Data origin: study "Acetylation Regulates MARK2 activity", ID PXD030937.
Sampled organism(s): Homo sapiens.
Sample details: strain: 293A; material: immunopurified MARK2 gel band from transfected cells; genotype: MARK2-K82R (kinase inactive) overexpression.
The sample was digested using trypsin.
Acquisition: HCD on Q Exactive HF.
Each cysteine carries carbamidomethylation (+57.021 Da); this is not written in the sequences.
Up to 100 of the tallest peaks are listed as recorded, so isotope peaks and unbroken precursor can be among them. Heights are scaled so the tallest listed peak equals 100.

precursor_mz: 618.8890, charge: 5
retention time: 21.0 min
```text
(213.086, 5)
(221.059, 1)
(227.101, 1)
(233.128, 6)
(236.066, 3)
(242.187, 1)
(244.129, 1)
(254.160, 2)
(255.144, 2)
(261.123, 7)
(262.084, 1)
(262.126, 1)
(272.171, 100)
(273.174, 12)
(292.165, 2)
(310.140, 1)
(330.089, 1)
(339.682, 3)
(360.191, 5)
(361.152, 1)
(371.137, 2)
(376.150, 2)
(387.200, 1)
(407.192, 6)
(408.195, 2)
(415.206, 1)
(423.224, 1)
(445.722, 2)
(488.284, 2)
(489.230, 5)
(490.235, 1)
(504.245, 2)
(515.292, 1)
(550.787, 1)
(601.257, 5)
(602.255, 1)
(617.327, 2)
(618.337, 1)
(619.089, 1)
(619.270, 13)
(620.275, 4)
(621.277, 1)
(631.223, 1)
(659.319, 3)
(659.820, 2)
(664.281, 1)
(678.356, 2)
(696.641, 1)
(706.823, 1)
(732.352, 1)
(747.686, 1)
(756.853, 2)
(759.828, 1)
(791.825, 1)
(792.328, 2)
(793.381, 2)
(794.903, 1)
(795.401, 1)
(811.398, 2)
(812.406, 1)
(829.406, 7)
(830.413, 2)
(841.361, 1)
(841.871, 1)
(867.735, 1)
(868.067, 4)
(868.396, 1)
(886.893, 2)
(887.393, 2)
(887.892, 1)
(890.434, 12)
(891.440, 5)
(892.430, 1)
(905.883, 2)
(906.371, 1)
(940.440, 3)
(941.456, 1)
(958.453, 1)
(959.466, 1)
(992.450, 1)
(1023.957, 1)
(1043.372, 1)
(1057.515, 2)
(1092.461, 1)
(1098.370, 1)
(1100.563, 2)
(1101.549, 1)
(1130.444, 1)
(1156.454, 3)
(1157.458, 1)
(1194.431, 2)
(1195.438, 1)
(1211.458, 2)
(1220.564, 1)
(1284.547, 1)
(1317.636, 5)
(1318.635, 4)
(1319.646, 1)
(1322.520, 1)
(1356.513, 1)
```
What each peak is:
272.171 y2
387.200 y3
515.292 y4
678.356 y5
339.682 y5++
793.381 y6
890.434 y7
445.722 y7++
1100.563 y9
550.787 y9++
794.903 y13++
631.223 b10++
664.281 b16+++
696.641 b17+++
254.160 y2-H2O
255.144 y2-NH3
1356.513 b11-H2O
791.825 b13-NH3++
213.086 int PD
227.101 int EP
233.128 int PY-CO
242.187 int LK
244.129 int KD
261.123 int PY
262.084 int M[Oxidation]N
292.165 int YK
360.191 int PYV
361.152 int M[Oxidation]NV
376.150 int PDY
407.192 int DYK
408.195 int NVGH
423.224 int PLPD
488.284 int KPYV
489.230 int PYVE
504.245 int PDYK
619.270 int PDYKD
262.126 int PY isotope
273.174 y2 isotope
490.235 int PYVE isotope
620.275 int PDYKD isotope
621.277 int PDYKD 2nd isotope
792.328 b13-NH3++ isotope
795.401 y13++ isotope
891.440 y7 isotope
Top candidate: W[Dioxidation]M[Oxidation]NVGHEDDELKPYVEPLPDYKDPR (prob. 0.35)